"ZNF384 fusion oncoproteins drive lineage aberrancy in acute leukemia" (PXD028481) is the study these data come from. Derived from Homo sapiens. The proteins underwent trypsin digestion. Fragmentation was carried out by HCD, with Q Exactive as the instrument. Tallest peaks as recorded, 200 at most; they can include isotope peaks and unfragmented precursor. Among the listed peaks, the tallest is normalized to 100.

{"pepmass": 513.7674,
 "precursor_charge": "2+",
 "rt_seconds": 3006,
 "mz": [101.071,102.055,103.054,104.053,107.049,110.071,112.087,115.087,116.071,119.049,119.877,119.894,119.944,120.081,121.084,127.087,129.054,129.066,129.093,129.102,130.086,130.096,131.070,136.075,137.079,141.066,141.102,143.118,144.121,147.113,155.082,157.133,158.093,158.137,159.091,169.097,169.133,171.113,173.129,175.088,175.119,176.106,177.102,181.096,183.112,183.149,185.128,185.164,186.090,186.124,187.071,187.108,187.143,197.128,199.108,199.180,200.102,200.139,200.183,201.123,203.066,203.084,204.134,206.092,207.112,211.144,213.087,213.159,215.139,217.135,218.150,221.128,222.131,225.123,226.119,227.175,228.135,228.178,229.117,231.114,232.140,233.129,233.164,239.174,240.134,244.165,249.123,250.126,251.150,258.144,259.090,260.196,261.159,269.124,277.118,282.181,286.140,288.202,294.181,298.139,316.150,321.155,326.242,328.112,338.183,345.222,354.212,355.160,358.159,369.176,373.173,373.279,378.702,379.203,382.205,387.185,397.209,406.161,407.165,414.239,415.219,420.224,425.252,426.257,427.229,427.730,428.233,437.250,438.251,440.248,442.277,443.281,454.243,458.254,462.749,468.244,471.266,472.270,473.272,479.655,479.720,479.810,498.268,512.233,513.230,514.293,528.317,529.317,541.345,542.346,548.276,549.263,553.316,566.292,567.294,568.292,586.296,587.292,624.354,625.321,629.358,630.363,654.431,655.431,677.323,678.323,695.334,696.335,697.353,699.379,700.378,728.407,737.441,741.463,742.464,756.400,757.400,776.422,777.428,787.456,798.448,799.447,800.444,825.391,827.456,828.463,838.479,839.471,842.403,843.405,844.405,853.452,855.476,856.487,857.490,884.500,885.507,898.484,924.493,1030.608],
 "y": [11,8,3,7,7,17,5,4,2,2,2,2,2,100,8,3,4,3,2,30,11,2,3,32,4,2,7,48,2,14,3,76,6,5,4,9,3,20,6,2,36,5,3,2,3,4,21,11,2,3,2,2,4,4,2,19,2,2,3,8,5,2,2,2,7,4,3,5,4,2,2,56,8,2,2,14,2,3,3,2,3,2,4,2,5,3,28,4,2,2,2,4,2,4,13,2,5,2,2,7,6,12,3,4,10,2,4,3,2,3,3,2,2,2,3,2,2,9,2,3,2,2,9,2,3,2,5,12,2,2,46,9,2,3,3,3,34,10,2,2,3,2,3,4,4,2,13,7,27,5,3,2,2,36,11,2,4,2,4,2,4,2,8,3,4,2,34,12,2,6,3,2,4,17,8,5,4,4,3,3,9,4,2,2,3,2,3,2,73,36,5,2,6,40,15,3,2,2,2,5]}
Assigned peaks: {"175.12": "y1 +R", "338.18": "y2 +Y", "437.25": "y3 +V", "566.29": "y4 +E", "695.33": "y5 +E", "842.40": "y6 +F", "185.13": "b2 +AI", "158.09": "y1-NH3", "321.16": "y2-NH3", "420.22": "y3-NH3", "548.28": "y4-H2O", "549.26": "y4-NH3", "677.32": "y5-H2O", "157.13": "a2", "358.16": "int(EEV)", "406.16": "int(FEE)", "102.06": "imm E", "112.09": "imm R-NH3", "120.08": "imm F", "136.08": "imm Y", "121.08": "imm F 13C", "137.08": "imm Y 13C", "158.14": "a2 13C", "407.17": "int(FEE) 13C", "438.25": "y3 13C", "567.29": "y4 13C", "568.29": "y4 13C2", "678.32": "y5-H2O 13C", "696.34": "y5 13C", "843.41": "y6 13C", "844.41": "y6 13C2"}
Candidates:
1. AIFEEVYR, probability 0.99
Formula: C48H71N11O14; Calculated mass: 1025.5182 Da; Precursor mass error: +2.0 ppm; Share of listed intensity explained: 36%; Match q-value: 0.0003; Organism: Homo sapiens; Neutral mass: 1025.520 Da
Probably co-isolated: AVDSLVPIGR [z=2] - b2 171.11, y2 232.14, b3 286.14, y3 345.22, b4 373.17, y4 442.28, y5 541.35, y6 654.43, y7 741.46, y8 856.49